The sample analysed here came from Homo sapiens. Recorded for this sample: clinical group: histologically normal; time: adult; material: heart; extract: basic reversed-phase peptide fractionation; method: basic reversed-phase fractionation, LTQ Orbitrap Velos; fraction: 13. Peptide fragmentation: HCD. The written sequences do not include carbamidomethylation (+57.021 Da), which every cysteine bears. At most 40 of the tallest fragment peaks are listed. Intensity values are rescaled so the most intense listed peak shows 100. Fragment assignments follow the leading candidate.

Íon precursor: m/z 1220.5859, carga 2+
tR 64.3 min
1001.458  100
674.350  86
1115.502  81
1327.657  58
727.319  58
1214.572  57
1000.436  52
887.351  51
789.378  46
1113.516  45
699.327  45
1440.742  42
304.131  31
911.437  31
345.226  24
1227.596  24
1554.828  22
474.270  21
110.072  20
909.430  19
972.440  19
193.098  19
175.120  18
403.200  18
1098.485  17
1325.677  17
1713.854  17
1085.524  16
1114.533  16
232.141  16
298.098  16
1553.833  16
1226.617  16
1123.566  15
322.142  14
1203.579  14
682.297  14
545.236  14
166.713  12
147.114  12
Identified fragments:
175.120 y1
232.141 y2
345.226 y3
474.270 y4
674.350 y6
789.378 y7
1001.458 y9
1115.502 y10
1214.572 y11
1327.657 y12
1440.742 y13
1553.833 y14
1713.854 y15
727.319 b7
887.351 b8
1000.436 b9
1113.516 b10
1325.677 b12
1098.485 y10-NH3
699.327 a7
972.440 a9
1085.524 a10
298.098 internal HC
110.072 imm. H
1554.828 y14 isotope
Rank 1: VGDGNFHCILLVNPDDAEELGR - firm, 99%
Calculated mass: 2439.1489 Da
Precursor error: +3.4 ppm
Intensity explained: 78%
Backbone bonds with an ion: 13 of 21
Taxon: Homo sapiens
Precursor neutral mass: 2439.157 Da